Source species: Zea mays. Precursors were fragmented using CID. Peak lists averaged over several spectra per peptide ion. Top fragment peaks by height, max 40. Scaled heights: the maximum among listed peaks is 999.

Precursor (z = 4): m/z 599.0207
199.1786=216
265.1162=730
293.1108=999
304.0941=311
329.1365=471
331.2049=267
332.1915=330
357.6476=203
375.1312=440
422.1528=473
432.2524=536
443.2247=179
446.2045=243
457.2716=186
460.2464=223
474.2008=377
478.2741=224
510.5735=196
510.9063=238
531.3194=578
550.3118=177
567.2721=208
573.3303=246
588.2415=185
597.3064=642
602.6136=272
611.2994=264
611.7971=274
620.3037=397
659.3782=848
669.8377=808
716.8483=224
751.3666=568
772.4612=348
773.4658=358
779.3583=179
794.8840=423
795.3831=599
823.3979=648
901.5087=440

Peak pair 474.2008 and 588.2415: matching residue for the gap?
Measured gap 114.0407 versus residue mass 114.0429: a match to asparagine (N).

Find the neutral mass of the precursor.
The expression (m/z − 1.00728) × 4 evaluates to 2392.054 Da.

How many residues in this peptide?
23 residues in total.

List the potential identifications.
AGMDVNC[Carbamidomethyl]GSYVQDHGASALQQGK (0.99)

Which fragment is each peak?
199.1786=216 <unknown>
265.1162=730 <unknown>
293.1108=999 <unknown>
304.0941=311 <int GMD>
329.1365=471 <unknown>
331.2049=267 <unknown>
332.1915=330 <y3>
357.6476=203 <unknown>
375.1312=440 <b4>
422.1528=473 <unknown>
432.2524=536 <unknown>
443.2247=179 <y4-NH3>
446.2045=243 <a5>
457.2716=186 <unknown>
460.2464=223 <y4>
474.2008=377 <b5>
478.2741=224 <unknown>
510.5735=196 <unknown>
510.9063=238 <unknown>
531.3194=578 <unknown>
550.3118=177 <unknown>
567.2721=208 <unknown>
573.3303=246 <y5>
588.2415=185 <b6>
597.3064=642 <unknown>
602.6136=272 <y17(3+)>
611.2994=264 <y12-H2O(2+)>
611.7971=274 <y12-NH3(2+)>
620.3037=397 <y12(2+)>
659.3782=848 <unknown>
669.8377=808 <y13(2+)>
716.8483=224 <unknown>
751.3666=568 <y14(2+)>
772.4612=348 <unknown>
773.4658=358 <unknown>
779.3583=179 <unknown>
794.8840=423 <y15(2+)>
795.3831=599 <y15(2+) M+1>
823.3979=648 <y16(2+)>
901.5087=440 <unknown>